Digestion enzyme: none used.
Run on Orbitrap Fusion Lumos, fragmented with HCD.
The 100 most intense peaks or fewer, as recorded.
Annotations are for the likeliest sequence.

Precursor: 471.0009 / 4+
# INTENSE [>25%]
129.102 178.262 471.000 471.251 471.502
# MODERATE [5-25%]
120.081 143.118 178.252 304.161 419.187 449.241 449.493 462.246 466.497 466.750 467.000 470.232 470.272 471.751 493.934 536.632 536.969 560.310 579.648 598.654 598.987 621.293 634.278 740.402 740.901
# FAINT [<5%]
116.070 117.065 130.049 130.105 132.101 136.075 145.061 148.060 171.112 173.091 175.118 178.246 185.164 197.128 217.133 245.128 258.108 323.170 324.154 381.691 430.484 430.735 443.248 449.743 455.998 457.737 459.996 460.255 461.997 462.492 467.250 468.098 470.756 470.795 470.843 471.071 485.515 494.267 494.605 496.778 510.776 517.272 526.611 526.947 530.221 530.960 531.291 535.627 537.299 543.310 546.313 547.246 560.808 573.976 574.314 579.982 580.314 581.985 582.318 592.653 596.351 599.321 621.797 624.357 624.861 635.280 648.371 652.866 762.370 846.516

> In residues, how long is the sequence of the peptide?
It contains 16 residues.

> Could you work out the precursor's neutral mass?
Applying (m/z − 1.00728) × 4 yields 1879.974 Da.

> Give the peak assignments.
117.065 is a2 | 120.081 is immonium F | 145.061 is b2 | 175.118 is y1 | 304.161 is y2 | 381.691 is y6²⁺ | 419.187 is y3 | 449.241 is y15⁴⁺ | 449.493 is y15⁴⁺ isotope | 449.743 is y15⁴⁺ 2nd isotope | 460.255 is y11³⁺ | 466.497 is prec-H2O⁴⁺ | 466.750 is prec-H2O⁴⁺ isotope | 467.000 is prec-H2O⁴⁺ 2nd isotope | 467.250 is prec-H2O⁴⁺ 3rd isotope | 471.000 is prec⁴⁺ | 471.251 is prec⁴⁺ isotope | 471.502 is prec⁴⁺ 2nd isotope | 471.751 is prec⁴⁺ 3rd isotope | 493.934 is y12³⁺ | 494.267 is y12³⁺ isotope | 494.605 is y12³⁺ 2nd isotope | 510.776 is b9²⁺ | 526.611 is b14³⁺ | 526.947 is b14³⁺ isotope | 530.221 is y4-NH3 | 536.632 is y13³⁺ | 536.969 is y13³⁺ isotope | 537.299 is y13³⁺ 2nd isotope | 547.246 is y4 | 560.310 is b10²⁺ | 560.808 is b10²⁺ isotope | 579.648 is y14³⁺ | 579.982 is y14³⁺ isotope | 580.314 is y14³⁺ 2nd isotope | 598.654 is y15³⁺ | 598.987 is y15³⁺ isotope | 599.321 is y15³⁺ 2nd isotope | 624.357 is b11²⁺ | 624.861 is b11²⁺ isotope | 634.278 is y5 | 635.280 is y5 isotope | 740.402 is y12²⁺ | 740.901 is y12²⁺ isotope | 762.370 is y6

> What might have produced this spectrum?
SGEKTFRTLVKSQDER (99%)